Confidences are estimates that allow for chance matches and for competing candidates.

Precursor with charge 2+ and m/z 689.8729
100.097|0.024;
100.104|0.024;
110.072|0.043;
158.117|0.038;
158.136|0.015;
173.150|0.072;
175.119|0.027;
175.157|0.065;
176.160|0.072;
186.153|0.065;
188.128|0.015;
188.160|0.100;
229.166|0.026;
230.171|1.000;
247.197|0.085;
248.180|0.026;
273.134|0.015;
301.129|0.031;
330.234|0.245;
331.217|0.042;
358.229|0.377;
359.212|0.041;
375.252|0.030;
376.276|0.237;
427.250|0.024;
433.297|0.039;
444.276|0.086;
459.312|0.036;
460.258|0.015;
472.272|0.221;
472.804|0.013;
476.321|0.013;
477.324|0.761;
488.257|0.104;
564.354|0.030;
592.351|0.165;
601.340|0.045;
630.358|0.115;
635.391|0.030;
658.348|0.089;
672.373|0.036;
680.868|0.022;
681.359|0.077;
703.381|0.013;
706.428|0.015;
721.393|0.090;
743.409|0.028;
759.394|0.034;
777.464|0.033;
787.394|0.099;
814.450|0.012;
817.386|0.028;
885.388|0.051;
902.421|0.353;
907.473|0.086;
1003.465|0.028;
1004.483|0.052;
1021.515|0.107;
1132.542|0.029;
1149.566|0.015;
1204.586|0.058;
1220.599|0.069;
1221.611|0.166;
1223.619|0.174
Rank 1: (tmt)-QNWEDTK(tmt) (99%)
Modifications: a TMT 6/10/11-plex tag on the N-terminus and a TMT 6/10/11-plex tag on K7
Formula: C55[13C]8H97N13[15N]2O19
Calculated monoisotopic mass: 1377.7294 Da
Precursor error: +1.3 ppm
Cleavages seen: 6 of 6
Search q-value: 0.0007
Neutral mass: 1377.731 Da
Annotation: cleaved tag (230.171), NW-CO internal (273.134), NW internal (301.129), a1 (330.234), b1 (358.229), y1 (376.276), a2 (444.276), y2-H2O (459.312), b2 (472.272), y2 (477.324), y3 (592.351), a3 (630.358), b3 (658.348), precursor-H2O++ (680.868), precursor-NH3++ (681.359), y4-H2O (703.381), y4 (721.393), a4 (759.394), b4 (787.394), b5-NH3 (885.388), b5 (902.421), y5 (907.473), b6 (1003.465), y6-NH3 (1004.483), y6 (1021.515)
Probable co-eluting peptide: (tmt)-EEIAAASTK(tmt)/2 at m/z 689.40, with b2 (488.257), y3 (564.354), b3 (601.340), y4 (635.391), b4 (672.373), y5 (706.428), b5 (743.409), y6 (777.464), b6 (814.450)

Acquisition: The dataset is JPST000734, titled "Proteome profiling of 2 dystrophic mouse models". Organism: Mus musculus. Conditions of this sample: strain: C57BL/6 background; material: tibialis anterior muscle; health: mixed: healthy and Duchenne muscular dystrophy models; multiplexed genotypes: wild type, mdx, mdx52 (3 mice each); fraction: IEF fraction 42. Digestion enzyme: trypsin. Spectra were acquired by HCD fragmentation; the instrument was Q Exactive.